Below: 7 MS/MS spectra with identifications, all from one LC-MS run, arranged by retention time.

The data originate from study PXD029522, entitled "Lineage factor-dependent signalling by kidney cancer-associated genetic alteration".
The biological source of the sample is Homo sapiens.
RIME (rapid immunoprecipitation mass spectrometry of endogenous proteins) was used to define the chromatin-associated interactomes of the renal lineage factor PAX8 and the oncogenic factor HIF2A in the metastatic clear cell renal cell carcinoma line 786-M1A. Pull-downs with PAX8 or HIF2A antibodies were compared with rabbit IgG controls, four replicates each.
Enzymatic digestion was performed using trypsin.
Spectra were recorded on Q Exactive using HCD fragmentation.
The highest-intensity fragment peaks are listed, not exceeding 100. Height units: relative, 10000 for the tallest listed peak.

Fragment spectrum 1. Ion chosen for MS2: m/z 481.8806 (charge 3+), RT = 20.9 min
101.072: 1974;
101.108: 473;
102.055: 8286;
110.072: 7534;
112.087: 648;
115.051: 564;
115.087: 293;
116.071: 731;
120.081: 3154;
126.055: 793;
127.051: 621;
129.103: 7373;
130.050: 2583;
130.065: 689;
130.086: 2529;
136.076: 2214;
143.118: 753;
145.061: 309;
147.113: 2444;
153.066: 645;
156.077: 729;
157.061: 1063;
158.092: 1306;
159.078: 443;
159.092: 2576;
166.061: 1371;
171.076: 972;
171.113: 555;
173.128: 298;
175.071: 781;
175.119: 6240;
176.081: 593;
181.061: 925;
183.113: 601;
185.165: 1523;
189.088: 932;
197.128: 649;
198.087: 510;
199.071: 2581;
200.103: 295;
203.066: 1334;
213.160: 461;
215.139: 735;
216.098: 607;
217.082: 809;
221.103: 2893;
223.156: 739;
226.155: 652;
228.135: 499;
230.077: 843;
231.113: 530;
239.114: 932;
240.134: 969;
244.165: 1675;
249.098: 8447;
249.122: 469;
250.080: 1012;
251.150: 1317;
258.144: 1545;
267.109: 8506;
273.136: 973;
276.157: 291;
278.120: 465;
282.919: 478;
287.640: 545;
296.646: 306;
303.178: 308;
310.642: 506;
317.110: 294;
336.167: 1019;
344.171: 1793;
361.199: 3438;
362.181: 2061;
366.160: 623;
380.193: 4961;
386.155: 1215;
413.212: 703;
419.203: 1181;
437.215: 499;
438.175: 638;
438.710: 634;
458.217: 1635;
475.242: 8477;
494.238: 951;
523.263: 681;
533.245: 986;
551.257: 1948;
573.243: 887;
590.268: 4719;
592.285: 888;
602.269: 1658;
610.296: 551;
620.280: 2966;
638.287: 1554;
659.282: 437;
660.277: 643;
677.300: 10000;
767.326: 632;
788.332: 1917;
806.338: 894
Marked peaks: 175.119 y1 +R; 361.199 y2 +W; 475.242 y3 +N; 590.268 y4 +D; 677.300 y5 +S; 806.338 y6 +E; 267.109 b2 +EH; 380.193 b3 +L; 437.215 b4 +G; 494.238 b5 +G; 551.257 b6 +G; 638.287 b7 +S; 767.326 b8 +E; 158.092 y1-NH3; 344.171 y2-NH3; 458.217 y3-NH3; 573.243 y4-NH3; 660.277 y5-NH3; 788.332 y6-H2O; 249.098 b2-H2O; 362.181 b3-H2O; 419.203 b4-H2O; 533.245 b6-H2O; 620.280 b7-H2O; 310.642 b7-H2O++; 102.055 a1; 239.114 a2; 523.263 a6; 610.296 a7; 115.051 internal GG; 127.051 internal GS-H2O; 143.118 internal LG-CO; 145.061 internal GS; 171.113 internal LG; 175.071 internal SD-CO; 189.088 internal SE-CO; 199.071 internal SE-H2O; 203.066 internal SD; 217.082 internal SE; 223.156 internal HL-CO; 228.135 internal LGG; 230.077 internal DN; 251.150 internal HL; 317.110 internal SDN; 110.072 immonium H; 112.087 immonium R-NH3; 159.092 immonium W
Sequence: EHLGGGSESDNWR
Confidence: almost certain
Competing matches: none close
Elemental formula: C59H86N20O23
Calculated monoisotopic mass: 1442.6175 Da
Backbone bonds with an ion: 11 of 12
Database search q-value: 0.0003
Order not fixed by the main ion series: E1-H2

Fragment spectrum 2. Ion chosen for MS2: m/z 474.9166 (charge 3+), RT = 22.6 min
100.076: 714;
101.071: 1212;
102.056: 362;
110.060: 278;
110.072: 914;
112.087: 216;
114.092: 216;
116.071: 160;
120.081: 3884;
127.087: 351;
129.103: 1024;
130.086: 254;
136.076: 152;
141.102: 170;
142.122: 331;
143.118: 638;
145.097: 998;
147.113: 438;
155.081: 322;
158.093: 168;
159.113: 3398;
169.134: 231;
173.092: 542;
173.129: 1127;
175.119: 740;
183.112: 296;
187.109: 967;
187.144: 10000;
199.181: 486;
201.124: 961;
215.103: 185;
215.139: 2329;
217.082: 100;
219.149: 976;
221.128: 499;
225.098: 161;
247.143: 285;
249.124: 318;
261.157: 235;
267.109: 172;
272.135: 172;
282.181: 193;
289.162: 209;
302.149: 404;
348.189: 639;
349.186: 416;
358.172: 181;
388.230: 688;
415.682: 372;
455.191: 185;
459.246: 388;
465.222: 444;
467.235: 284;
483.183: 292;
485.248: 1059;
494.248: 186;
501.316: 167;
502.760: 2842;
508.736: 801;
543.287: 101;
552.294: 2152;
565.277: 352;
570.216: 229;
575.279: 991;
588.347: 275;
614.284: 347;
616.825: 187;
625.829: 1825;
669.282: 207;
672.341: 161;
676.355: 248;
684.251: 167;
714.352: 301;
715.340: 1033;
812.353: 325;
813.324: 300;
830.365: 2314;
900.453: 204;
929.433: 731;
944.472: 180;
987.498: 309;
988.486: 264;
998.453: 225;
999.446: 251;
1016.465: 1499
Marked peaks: 175.119 y1 +R; 349.186 y3 +SS; 575.279 y5 +PE; 459.246 y8++ +SVR; 502.760 y9++ +S; 552.294 y10++ +V; 625.829 y11++ +F; 676.355 y12++ +T; 173.092 b2 +AT; 158.093 y1-NH3; 714.352 y6-NH3; 900.453 y8-NH3; 494.248 y9-NH3++; 543.287 y10-H2O++; 616.825 y11-H2O++; 155.081 b2-H2O; 302.149 b3-H2O; 145.097 a2; 102.056 immonium E; 112.087 immonium R-NH3; 120.081 immonium F
Sequence: ATFVSSVRPESSR
Confidence: almost certain
Competing matches: none close
Elemental formula: C60H99N19O21
Calculated monoisotopic mass: 1421.7263 Da
Backbone bonds with an ion: 8 of 12
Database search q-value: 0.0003
Order not fixed by the main ion series: S6-R8, P9-E10

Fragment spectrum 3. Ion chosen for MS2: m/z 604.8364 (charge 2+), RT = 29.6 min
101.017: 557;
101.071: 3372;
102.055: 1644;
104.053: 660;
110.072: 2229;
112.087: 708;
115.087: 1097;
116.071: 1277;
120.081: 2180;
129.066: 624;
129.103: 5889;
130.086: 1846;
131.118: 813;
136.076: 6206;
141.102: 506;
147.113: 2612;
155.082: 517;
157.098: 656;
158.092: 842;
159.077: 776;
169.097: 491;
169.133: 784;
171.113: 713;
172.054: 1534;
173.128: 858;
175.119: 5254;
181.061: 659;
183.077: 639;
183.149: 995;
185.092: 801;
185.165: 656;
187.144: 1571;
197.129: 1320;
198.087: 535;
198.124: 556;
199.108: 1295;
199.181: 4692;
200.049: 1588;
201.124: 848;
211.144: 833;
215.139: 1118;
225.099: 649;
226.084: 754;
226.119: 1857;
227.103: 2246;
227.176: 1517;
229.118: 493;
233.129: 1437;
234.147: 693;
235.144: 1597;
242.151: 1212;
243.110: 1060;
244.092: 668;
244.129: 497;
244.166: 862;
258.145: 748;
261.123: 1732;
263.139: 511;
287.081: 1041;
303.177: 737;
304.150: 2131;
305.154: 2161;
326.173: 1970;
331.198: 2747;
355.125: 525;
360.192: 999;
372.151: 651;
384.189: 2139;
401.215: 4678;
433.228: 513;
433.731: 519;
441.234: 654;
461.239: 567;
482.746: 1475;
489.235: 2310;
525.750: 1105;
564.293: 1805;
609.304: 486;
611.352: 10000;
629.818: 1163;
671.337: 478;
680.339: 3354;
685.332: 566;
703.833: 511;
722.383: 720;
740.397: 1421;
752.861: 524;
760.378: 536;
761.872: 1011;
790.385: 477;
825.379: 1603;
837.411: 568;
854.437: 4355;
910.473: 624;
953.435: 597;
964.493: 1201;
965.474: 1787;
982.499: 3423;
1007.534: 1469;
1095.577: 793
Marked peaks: 175.119 y1 +R; 401.215 y3 +PE; 611.352 y5 +PL; 740.397 y6 +E; 854.437 y7 +N; 982.499 y8 +Q; 1095.577 y9 +L; 227.176 b2 +IL; 158.092 y1-NH3; 384.189 y3-NH3; 722.383 y6-H2O; 837.411 y7-NH3; 964.493 y8-H2O; 965.474 y8-NH3; 482.746 y8-H2O++; 199.181 a2; 372.151 internal QNE; 101.071 immonium Q; 102.055 immonium E; 112.087 immonium R-NH3
Sequence: ILQNEPLPER
Confidence: almost certain
Competing matches: none close
Elemental formula: C53H89N15O17
Calculated monoisotopic mass: 1207.6561 Da
Backbone bonds with an ion: 7 of 9
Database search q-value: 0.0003
Order not fixed by the main ion series: P6-L7, P8-E9

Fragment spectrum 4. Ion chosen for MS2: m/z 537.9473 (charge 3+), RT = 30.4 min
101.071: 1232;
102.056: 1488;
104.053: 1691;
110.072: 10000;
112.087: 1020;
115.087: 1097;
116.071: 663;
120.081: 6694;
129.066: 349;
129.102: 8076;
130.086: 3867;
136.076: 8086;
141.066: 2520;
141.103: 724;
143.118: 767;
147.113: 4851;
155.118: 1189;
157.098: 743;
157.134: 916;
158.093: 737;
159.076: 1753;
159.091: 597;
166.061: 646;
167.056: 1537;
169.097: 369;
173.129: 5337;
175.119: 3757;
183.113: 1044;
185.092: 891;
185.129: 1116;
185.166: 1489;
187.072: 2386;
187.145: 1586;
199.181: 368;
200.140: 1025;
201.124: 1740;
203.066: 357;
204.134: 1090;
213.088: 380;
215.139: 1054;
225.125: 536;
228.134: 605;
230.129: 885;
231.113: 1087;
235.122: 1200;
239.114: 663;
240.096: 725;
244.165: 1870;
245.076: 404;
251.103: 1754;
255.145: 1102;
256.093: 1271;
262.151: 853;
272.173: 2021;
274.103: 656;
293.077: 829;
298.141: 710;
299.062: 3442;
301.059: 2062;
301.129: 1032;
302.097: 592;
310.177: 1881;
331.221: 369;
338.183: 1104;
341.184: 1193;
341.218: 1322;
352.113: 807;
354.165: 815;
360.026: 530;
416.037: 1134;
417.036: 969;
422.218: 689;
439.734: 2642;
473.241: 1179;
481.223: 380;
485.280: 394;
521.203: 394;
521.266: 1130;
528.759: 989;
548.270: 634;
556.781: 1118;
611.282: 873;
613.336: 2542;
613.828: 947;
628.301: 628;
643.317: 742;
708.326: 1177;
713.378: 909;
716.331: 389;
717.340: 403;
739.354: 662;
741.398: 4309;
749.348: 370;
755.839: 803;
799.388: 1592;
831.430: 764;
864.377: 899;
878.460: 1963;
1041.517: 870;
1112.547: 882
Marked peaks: 175.119 y1 +R; 272.173 y2 +P; 485.280 y4 +NV; 613.336 y5 +Q; 741.398 y6 +Q; 878.460 y7 +H; 439.734 y7++; 1041.517 y8 +Y; 521.266 y8++; 1112.547 y9 +A; 556.781 y9++; 713.378 y12++ +SIL; 187.072 b2 +AD; 274.103 b3 +S; 158.093 y1-NH3; 255.145 y2-NH3; 548.270 y9-NH3++; 256.093 b3-H2O; 159.076 a2; 101.071 immonium Q; 110.072 immonium H; 112.087 immonium R-NH3; 136.076 immonium Y
Sequence: ADSILAYHQQNVPR
Confidence: almost certain
Competing matches: none close
Elemental formula: C70H110N22O22
Calculated monoisotopic mass: 1610.8165 Da
Backbone bonds with an ion: 10 of 13
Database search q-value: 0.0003
Order not fixed by the main ion series: A1-D2, N11-V12

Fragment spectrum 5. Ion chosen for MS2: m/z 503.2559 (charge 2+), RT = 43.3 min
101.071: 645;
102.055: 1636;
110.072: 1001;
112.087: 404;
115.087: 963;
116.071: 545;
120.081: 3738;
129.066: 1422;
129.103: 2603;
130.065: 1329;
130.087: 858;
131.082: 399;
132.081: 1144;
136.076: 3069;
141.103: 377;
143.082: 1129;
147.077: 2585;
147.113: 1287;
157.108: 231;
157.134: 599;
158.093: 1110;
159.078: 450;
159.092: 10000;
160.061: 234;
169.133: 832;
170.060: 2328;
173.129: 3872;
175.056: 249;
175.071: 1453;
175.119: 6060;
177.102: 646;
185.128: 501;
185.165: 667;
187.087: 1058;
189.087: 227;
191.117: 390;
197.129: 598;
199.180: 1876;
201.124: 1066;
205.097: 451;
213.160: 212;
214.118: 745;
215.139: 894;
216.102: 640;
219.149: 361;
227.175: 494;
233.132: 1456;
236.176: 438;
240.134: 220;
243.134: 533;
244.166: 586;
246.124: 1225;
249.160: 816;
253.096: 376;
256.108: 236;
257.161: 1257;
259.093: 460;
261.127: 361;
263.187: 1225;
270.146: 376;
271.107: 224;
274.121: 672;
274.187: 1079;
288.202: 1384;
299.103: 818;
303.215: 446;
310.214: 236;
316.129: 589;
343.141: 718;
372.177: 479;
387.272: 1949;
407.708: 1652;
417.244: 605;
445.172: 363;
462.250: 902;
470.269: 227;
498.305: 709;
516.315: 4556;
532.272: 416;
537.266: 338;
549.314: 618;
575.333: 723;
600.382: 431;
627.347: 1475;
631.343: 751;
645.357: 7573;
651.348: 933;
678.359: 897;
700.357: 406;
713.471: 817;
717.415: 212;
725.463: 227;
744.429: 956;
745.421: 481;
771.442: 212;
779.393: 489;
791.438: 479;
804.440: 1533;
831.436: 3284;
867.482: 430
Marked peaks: 175.119 y1 +R; 274.187 y2 +V; 387.272 y3 +L; 516.315 y4 +E; 645.357 y5 +E; 831.436 y6 +W; 175.071 b2 +SS; 157.108 y1-H2O; 158.093 y1-NH3; 257.161 y2-NH3; 498.305 y4-H2O; 627.347 y5-H2O; 407.708 y6-NH3++; 343.141 b3-H2O; 147.077 a2; 372.177 internal EEL; 445.172 internal WEE; 102.055 immonium E; 112.087 immonium R-NH3; 159.092 immonium W
Sequence: SSWEELVR
Confidence: almost certain
Competing matches: none close
Elemental formula: C44H68N12O15
Calculated monoisotopic mass: 1004.4927 Da
Backbone bonds with an ion: 6 of 7
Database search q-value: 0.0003
Order not fixed by the main ion series: none

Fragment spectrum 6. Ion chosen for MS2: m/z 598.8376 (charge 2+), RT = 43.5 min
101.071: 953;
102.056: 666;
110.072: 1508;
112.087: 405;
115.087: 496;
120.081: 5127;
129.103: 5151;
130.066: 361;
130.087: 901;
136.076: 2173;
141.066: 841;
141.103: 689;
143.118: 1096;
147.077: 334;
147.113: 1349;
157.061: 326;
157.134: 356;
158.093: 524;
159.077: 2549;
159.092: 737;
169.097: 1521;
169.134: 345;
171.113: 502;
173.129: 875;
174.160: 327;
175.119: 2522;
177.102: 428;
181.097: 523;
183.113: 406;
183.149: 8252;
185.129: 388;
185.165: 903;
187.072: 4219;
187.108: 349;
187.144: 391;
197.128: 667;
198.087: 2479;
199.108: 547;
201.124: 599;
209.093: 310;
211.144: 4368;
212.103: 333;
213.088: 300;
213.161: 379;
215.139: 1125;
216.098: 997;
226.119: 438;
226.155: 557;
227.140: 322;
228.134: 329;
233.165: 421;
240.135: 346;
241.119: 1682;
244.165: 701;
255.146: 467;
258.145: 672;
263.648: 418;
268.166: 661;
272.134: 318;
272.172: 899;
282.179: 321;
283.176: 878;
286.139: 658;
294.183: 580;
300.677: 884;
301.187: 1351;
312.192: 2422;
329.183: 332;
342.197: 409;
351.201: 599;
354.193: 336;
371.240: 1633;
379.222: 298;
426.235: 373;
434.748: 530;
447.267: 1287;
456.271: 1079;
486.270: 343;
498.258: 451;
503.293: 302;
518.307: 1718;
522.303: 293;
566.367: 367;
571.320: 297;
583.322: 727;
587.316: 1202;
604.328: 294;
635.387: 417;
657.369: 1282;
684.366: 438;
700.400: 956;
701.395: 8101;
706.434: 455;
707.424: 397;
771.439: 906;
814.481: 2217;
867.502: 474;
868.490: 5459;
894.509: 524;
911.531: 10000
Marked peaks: 175.119 y1 +R; 272.172 y2 +P; 371.240 y3 +V; 486.270 y4 +D; 587.316 y5 +T; 700.400 y6 +I; 771.439 y7 +A; 868.490 y8 +P; 434.748 y8++; 159.077 b2 +GT; 216.098 b3 +G; 329.183 b4 +L; 426.235 b5 +P; 158.093 y1-NH3; 255.146 y2-NH3; 141.066 b2-H2O; 198.087 b3-H2O; 301.187 a4; 112.087 immonium R-NH3
Sequence: GTGLPAITDVPR
Confidence: almost certain
Competing matches: none close
Elemental formula: C52H89N15O17
Calculated monoisotopic mass: 1195.6561 Da
Backbone bonds with an ion: 10 of 11
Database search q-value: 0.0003
Order not fixed by the main ion series: G1-T2

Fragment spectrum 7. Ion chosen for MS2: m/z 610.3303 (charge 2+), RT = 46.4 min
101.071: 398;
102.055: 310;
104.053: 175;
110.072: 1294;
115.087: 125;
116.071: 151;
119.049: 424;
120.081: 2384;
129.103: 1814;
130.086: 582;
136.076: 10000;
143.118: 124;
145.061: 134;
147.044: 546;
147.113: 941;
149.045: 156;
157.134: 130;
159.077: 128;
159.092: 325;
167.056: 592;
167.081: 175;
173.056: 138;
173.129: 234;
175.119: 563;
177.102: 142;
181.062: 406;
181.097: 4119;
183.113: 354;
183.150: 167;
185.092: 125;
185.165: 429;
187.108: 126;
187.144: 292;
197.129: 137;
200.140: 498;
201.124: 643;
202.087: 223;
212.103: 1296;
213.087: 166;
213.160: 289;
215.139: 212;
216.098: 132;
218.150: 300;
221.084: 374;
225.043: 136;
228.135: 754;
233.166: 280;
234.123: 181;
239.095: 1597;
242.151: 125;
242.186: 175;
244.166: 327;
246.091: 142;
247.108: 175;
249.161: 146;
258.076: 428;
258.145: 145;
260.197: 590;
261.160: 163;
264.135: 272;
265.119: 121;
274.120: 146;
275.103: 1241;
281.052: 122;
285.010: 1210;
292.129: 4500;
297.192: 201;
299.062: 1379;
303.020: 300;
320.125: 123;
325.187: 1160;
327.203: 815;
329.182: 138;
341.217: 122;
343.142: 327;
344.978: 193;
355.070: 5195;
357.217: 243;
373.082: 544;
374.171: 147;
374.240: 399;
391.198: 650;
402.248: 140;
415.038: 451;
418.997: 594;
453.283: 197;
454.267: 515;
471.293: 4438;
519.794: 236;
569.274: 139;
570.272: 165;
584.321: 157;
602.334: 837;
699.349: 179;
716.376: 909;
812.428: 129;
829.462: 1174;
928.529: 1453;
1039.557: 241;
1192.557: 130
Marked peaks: 147.113 y1 +K; 260.197 y2 +L; 829.462 y7; 928.529 y8 +V; 292.129 b2 +QY; 391.198 b3 +V; 129.103 y1-H2O; 130.086 y1-NH3; 242.186 y2-H2O; 812.428 y7-NH3; 274.120 b2-H2O; 275.103 b2-NH3; 374.171 b3-NH3; 101.071 a1; 264.135 a2; 104.053 immonium M; 110.072 immonium H; 136.076 immonium Y
Sequence: QYVAHIM[+15.9949]TLK
Confidence: highly likely
Competing matches: none close
Elemental formula: C55H90N14O15S
Calculated monoisotopic mass: 1218.6431 Da
Backbone bonds with an ion: 4 of 9
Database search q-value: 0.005
Order not fixed by the main ion series: Q1-Y2, A4-T8